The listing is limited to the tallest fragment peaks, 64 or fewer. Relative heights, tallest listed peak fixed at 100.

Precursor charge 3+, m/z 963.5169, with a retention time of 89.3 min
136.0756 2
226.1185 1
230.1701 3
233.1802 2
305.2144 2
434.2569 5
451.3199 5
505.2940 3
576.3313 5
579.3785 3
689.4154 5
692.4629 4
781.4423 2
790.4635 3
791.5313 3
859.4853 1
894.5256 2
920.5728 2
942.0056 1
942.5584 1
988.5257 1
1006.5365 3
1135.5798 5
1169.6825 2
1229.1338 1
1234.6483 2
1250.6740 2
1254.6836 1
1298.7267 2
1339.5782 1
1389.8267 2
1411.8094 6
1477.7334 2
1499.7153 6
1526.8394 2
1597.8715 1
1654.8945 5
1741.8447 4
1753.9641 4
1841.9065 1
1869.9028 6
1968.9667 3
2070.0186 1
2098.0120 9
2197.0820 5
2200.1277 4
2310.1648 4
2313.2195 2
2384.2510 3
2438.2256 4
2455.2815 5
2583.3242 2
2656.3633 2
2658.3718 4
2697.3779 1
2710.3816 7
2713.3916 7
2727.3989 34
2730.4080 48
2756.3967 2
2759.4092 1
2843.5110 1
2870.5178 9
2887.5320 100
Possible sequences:
1. [+304.2071]-EAALTSEEVGADLEQVEVLQK[+304.2071] + a sodium ion in place of a proton (+21.982 Da) (site open): 90%
Neutral mass: 2887.529 Da
Ion assignments: {"y1": 451.3199, "y2": 579.3785, "y3": 692.4629, "y4": 791.5313, "y5": 920.5728, "y9": 1389.8267, "y10": 1526.8394, "y11": 1597.8715, "y12": 1654.8945, "y13": 1753.9641, "y14(2+)": 942.0056, "y17": 2200.1277, "y18": 2313.2195, "y19": 2384.2510, "y20": 2455.2815, "b1": 434.2569, "b2": 505.2940, "b3": 576.3313, "b4": 689.4154, "b5": 790.4635, "b7": 1006.5365, "b8": 1135.5798, "b9": 1234.6483, "b12": 1499.7153, "b14": 1741.8447, "b15": 1869.9028, "b16": 1968.9667, "b17": 2098.0120, "b18": 2197.0820, "b19": 2310.1648, "b20": 2438.2256, "b6-H2O": 859.4853, "b7-H2O": 988.5257, "a15": 1841.9065, "a17": 2070.0186, "intact tag": 305.2144}

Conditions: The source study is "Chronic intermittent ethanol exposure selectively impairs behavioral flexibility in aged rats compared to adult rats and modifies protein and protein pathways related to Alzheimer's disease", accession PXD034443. The biological source of the sample is Rattus norvegicus. Sample details: material: hippocampus; time: aged (70 weeks old at start); tmt mix: ethanol gavage and water gavage rats; fraction: 12. Peptides were generated by digestion with trypsin. Acquired on Q Exactive HF.